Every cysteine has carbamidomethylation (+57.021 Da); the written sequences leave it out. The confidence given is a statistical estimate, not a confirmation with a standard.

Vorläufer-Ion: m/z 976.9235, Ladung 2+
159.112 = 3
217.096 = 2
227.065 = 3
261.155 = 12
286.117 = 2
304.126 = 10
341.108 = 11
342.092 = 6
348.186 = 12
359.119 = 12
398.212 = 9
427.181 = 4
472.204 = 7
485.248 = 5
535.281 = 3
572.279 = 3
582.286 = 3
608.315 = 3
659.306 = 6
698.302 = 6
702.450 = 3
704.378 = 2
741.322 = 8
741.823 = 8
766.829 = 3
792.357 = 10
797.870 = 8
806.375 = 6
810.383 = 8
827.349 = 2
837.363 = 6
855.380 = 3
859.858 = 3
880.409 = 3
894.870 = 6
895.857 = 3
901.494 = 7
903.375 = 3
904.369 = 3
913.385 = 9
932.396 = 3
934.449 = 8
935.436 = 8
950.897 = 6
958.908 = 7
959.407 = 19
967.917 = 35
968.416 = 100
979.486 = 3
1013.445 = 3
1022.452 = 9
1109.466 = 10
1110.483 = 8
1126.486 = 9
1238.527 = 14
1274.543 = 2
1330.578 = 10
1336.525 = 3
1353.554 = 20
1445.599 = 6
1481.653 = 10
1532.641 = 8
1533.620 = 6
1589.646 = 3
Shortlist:
#1 QDDIKDESSEFSSHSNK [almost certain]
Formula: C79H121N23O35; Calculated mass: 1951.8395 Da; Precursor error: -3.6 ppm; Bond coverage: 14 of 16; Protein match: PAX3- and PAX7-binding protein 1 (PAXBP1, Q9Y5B6); Order not fixed by the main ion series: Q1-D2, N16-K17
Peaks accounted for: 227.065 -> b2-17 | 261.155 -> y2 | 341.108 -> b3-18 | 342.092 -> b3-17 | 348.186 -> y3 | 359.119 -> b3 | 472.204 -> b4 | 485.248 -> y4 | 572.279 -> y5 | 582.286 -> b5-18 | 659.306 -> y6 | 698.302 -> b6-17 | 741.322 -> y13(2+) | 741.823 -> y13(2+) 13C | 797.870 -> y14(2+) | 806.375 -> y7 | 827.349 -> b7-17 | 855.380 -> y15(2+) | 894.870 -> b16-18(2+) | 904.369 -> y16-17(2+) | 913.385 -> b8-18 | 935.436 -> y8 | 967.917 -> parent-18(2+) | 968.416 -> parent-17(2+) | 1022.452 -> y9 | 1109.466 -> y10 | 1238.527 -> y11 | 1336.525 -> y12-17 | 1353.554 -> y12 | 1481.653 -> y13

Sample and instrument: The sample under study is from Homo sapiens. The sample: strain: K562; treatment: none (nuclear proteome); extract: nuclear extract, FASP digest; method: label-free, SAX fractionation; fraction: SAX pH 8. The peptides result from digestion with trypsin. The fragmentation method was HCD.